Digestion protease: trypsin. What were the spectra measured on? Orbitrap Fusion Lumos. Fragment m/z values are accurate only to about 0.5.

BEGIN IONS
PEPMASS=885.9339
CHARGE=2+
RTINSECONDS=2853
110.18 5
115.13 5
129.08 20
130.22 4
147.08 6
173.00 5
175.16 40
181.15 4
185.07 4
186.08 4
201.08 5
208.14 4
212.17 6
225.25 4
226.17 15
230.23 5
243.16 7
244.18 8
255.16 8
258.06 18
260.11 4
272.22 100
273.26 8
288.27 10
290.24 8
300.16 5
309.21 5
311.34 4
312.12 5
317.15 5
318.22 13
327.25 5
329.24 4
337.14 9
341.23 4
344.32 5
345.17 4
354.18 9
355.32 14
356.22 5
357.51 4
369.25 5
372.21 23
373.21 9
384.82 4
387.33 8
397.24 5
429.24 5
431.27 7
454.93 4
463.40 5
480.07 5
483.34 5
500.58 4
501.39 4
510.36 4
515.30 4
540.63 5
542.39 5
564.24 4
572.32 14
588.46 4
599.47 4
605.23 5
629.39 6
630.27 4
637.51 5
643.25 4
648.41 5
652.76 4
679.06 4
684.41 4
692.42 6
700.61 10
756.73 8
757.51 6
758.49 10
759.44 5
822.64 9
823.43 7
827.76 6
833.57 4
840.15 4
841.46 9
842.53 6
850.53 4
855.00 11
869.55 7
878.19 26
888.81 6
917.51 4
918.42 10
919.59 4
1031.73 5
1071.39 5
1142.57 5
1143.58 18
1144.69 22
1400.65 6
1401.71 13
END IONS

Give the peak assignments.
175.16  y1+ +R
288.27  y2+ +I
387.33  y3+ +V
917.51  y8+
243.16  b2+ +KN
372.21  b3+ +E
1071.39  b9+
483.34  y4-NH3+
225.25  b2-H2O+
226.17  b2-NH3+
354.18  b3-H2O+
355.32  b3-NH3+
344.32  a3+
700.61  y6+ or y12++

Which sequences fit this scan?
KNEPC[+57.0215]PQC[+57.0215]GAELVIR
Confidence: 0.99

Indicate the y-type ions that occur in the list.
y1, y2, y3 and y8.

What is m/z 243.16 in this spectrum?
m/z 243.16 is identified as b2+, representing the first 2 residues (KN), charge 1+.

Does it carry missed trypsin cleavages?
n = 1; after K1.

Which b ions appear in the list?
b2, b3 and b9.